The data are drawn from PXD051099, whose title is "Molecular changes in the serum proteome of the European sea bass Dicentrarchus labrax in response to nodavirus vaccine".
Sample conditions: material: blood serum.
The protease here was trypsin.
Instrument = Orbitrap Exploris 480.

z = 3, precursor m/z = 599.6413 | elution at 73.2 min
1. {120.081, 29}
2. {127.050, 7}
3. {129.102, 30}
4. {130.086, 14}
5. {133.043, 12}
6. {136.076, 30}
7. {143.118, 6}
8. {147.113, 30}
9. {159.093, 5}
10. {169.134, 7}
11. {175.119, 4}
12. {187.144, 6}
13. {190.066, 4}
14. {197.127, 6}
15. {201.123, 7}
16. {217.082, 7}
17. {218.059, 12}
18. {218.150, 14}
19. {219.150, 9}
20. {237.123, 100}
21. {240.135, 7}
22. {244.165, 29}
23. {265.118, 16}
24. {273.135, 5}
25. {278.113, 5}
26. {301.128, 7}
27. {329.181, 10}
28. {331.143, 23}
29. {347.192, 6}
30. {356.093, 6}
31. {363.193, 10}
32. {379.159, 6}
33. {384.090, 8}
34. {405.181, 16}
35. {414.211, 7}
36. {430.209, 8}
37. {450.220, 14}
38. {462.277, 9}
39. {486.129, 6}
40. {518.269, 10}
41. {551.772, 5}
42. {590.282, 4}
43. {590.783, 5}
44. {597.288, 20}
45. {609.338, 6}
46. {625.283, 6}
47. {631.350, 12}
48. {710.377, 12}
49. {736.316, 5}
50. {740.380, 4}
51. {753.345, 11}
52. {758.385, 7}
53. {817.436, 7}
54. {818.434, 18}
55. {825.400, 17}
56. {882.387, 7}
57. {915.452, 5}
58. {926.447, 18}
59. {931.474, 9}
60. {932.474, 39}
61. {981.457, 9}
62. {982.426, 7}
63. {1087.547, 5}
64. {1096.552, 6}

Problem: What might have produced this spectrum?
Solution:
1) EKLQAMGLTDLFSSEK - 99%

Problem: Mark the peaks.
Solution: 120.081 = imm F, 129.102 = y1-H2O, 130.086 = y1-NH3, 147.113 = y1, 240.135 = b2-H2O, 331.143 = internal QAM, 450.220 = y4, 597.288 = y5, 710.377 = y6, 740.380 = b7-H2O, 758.385 = b7, 825.400 = y7, 926.447 = y8, 1087.547 = b10, 1096.552 = y10

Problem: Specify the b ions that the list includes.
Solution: b7 and b10.

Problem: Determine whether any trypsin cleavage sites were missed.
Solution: Count: 1. Location: after K2.

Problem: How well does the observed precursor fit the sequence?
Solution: The calculated m/z is 599.6415, so the error is -0.3 ppm.

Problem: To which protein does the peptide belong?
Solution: Antithrombin-III (serpinc1, A0A8P4GC31), residues 354 to 369.